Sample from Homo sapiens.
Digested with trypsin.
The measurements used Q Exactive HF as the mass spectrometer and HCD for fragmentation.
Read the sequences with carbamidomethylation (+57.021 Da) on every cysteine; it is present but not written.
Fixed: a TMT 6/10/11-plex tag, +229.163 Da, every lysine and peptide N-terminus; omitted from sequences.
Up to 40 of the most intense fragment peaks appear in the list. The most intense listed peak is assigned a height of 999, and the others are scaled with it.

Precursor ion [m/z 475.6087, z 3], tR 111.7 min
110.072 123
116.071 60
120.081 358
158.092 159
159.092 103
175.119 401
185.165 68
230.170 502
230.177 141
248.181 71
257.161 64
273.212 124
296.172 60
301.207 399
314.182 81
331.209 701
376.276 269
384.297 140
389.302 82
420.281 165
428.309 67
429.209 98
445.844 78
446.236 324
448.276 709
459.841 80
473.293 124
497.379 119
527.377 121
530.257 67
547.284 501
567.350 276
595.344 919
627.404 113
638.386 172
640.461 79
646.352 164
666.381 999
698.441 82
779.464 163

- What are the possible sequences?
  AFFALVTN(deam)GVR, almost certain

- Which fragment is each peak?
  - y(1)+, 175.12
- y(3)+, 331.21
- y(4)+, 446.24
- y(5)+, 547.28
- y(6)+, 646.35
- b(1)+, 301.21
- b(2)+, 448.28
- b(3)+, 595.34
- b(4)+, 666.38
- b(5)+, 779.46
- y(1)-NH3+, 158.09
- y(2)-NH3+, 257.16
- y(3)-NH3+, 314.18
- y(4)-NH3+, 429.21
- y(5)-NH3+, 530.26
- a(1)+, 273.21
- a(2)+, 420.28
- a(3)+, 567.35
- a(4)+, 638.39
- immonium F, 120.08
- whole tag, 230.17

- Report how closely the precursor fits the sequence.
  The expected m/z is 475.6082, making the error +1.1 ppm.